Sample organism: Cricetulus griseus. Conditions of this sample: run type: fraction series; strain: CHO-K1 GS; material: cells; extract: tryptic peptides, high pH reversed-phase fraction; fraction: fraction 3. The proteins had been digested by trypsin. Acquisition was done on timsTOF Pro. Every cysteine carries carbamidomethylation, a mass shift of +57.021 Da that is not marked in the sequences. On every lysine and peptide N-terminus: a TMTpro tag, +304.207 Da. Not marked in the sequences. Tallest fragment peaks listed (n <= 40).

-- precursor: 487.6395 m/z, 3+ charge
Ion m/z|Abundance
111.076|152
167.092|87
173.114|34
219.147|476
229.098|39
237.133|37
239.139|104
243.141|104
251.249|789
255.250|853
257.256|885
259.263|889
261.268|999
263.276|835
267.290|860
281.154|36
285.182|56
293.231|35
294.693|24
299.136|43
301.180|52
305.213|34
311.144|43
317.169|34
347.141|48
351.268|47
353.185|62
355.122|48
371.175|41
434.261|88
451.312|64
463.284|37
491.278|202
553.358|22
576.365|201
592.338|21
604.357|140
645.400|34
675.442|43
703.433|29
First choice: EGLVLGHK (probable, 90%)
PTMs: only the fixed ones | Chemical formula: C54[13C]14H115N13[15N]4O17 | Calculated monoisotopic mass: 1459.9008 Da | Intensity explained: 10% | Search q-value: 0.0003 | Measured neutral mass: 1459.897 Da
Marked peaks:
* 294.693 = y2++
* 305.213 = whole tag
* 434.261 = b1+
* 451.312 = y1+
* 463.284 = a2+
* 491.278 = b2+
* 576.365 = a3+
* 604.357 = b3+
* 645.400 = y3+
* 703.433 = b4+